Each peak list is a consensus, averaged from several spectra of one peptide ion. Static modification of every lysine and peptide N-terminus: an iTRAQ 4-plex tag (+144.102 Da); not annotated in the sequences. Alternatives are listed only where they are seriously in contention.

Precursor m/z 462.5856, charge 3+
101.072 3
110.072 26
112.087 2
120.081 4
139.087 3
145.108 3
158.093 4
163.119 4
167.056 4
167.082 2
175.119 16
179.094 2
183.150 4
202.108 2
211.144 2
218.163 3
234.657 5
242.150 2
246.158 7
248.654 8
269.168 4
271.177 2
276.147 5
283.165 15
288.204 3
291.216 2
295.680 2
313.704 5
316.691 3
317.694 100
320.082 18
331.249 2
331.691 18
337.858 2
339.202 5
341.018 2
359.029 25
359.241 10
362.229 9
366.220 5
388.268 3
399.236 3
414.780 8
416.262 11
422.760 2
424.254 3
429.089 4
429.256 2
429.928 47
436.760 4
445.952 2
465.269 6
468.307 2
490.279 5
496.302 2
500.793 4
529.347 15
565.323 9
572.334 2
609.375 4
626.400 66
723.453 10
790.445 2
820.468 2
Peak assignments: imm. Q = 101.072, imm. H = 110.072, imm. R-NH3 = 112.087, intact tag = 145.108, y1-NH3 = 158.093, y1 = 175.119, int(PL-CO) = 183.150, int(PL) = 211.144, a1 = 218.163, int(LQ) = 242.150, b1 = 246.158, b3^2+ = 248.654, y2-NH3 = 271.177, b4-H3PO4^2+ = 283.165, y2 = 288.204, y5^2+ = 313.704, a2 = 331.249, b5-H3PO4^2+ = 331.691, int(PLQ) = 339.202, b2 = 359.241, y6^2+ = 362.229, y3-NH3 = 399.236, y3 = 416.262, p-H3PO4^3+ = 429.928, b7-H3PO4^2+ = 436.760, y8-H3PO4^2+ = 465.269, a3 = 468.307, b3 = 496.302, b8-H3PO4^2+ = 500.793, y4 = 529.347, b4-H3PO4 = 565.323, y5-NH3 = 609.375, y5 = 626.400, y6 = 723.453
Hits:
1. TLHS(ph)PPLQLR, 0.99
Monoisotopic mass: 1384.7350 Da
Bonds covered: 9 of 9
Residues the ladder does not order: none

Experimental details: The sample was taken from Mus musculus. MS/MS fragmentation: HCD.